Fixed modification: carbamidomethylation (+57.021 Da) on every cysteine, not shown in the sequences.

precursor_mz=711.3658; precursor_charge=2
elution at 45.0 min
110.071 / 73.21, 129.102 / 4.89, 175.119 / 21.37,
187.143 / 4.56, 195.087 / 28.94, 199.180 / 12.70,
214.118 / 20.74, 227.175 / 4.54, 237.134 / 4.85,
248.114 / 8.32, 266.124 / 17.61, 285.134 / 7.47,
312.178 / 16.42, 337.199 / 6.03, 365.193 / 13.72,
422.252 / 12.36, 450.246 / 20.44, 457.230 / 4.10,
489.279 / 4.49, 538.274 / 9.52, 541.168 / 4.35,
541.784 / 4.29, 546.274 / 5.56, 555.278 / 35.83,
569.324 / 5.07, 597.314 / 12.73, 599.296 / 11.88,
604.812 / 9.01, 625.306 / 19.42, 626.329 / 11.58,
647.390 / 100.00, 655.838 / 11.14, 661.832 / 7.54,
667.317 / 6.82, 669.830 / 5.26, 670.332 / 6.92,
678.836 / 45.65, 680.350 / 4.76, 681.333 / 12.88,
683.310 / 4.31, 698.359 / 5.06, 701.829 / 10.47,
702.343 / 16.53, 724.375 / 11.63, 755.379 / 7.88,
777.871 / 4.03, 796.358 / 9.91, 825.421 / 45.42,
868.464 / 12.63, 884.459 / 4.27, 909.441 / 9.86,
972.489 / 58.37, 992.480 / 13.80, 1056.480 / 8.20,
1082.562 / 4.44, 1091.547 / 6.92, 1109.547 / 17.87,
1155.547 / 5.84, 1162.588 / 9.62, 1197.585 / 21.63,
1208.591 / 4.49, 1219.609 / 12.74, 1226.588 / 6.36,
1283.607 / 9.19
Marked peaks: 175.119 y1 +R, 312.178 y2 +H, 538.274 y4 +PE, 625.306 y5 +S, 724.375 y6 +V, 825.421 y7 +T, 972.489 y8 +F, 1109.547 y9 +H, 555.278 y9++, 604.812 y10++ +V, 661.832 y11++ +N, 214.118 b2 +VN, 450.246 b4 +VH, 597.314 b5 +F, 698.359 b6 +T, 884.459 b8 +VS, 1091.547 y9-H2O, 546.274 y9-H2O++, 680.350 b6-H2O, 681.333 b6-NH3, 422.252 a4, 237.134 int(VH), 285.134 int(HF), 110.071 Imm-H
Candidates:
1. VNVHFTVSPEHR (99%)
Mods: none; Monoisotopic mass: 1420.7211 Da; Mass error: -2.9 ppm; Explained intensity: 47%; Neutral mass: 1420.717 Da; Stretches of unproven order: P9-E10
Probably mixed in: HGAVM(ox)IDNSSAFR, 2+, precursor 710.83. Ions: 195.087 b2, 266.124 b3, 365.193 b4, 796.358 y7, 909.441 y8, 1056.480 y9, 1155.547 y10, 1226.588 y11, 1283.607 y12

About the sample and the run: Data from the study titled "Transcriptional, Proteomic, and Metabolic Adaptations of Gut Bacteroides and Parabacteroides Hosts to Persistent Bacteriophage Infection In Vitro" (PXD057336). The digesting enzyme was trypsin. The peptide ions were fragmented by HCD; the mass spectrometer was Orbitrap Exploris 480.